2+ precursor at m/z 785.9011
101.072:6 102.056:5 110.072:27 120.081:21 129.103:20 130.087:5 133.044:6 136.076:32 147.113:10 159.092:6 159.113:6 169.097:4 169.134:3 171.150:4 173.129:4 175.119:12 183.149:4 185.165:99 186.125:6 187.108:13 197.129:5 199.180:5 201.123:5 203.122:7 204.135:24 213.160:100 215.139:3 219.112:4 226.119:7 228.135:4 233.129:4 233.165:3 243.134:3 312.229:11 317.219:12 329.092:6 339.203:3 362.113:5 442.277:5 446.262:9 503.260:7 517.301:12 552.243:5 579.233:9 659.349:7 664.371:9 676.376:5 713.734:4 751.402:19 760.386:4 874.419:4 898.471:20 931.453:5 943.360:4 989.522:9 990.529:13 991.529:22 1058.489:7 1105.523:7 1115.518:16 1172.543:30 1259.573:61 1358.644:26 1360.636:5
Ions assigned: 147.113 is y1 +K, 204.135 is y2 +G, 317.219 is y3 +I, 446.262 is y4 +E, 517.301 is y5 +A, 664.371 is y6 +F, 751.402 is y7 +S, 898.471 is y8 +F, 1115.518 is y10 +GC[Carbamidomethyl], 1172.543 is y11 +G, 1259.573 is y12 +S, 1358.644 is y13 +V, 213.160 is b2 +VI, 312.229 is b3 +V, 129.103 is y1-H2O, 130.087 is y1-NH3, 186.125 is y2-H2O, 187.108 is y2-NH3, 185.165 is a2, 215.139 is internal EI-CO, 219.112 is internal FA, 243.134 is internal EI, 362.113 is internal SGGC[Carbamidomethyl], 102.056 is Imm-E, 120.081 is Imm-F, 133.044 is Imm-C(cam)
Top candidate: VIVSGGC[Carbamidomethyl]FSFAEIGK
Est. probability: 99%
Lower-ranked matches: -
PTMs: carbamidomethylation on C7
Formula: C71H111N17O21S
Calculated mass: 1569.7861 Da
Intensity explained: 66%
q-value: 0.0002
Protein match: NAD-dependent epimerase/dehydratase domain-containing protein (Tb04.2L9.850, Q581S7)
Protein positions: 374-388
Species: Trypanosoma brucei
Measured neutral mass: 1569.788 Da
Residues the ladder does not order: V1-I2, G6-C7

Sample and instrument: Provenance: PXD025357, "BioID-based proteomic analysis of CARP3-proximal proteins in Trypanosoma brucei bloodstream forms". The sample was obtained from Trypanosoma brucei. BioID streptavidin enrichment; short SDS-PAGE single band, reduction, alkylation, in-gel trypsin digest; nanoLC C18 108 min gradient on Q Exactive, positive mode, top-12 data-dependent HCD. Experimental condition: material: cells; time: bloodstream form. For digestion, trypsin was used. Run on Q Exactive. The software merged each recognised isotope cluster into one peak at charge 1.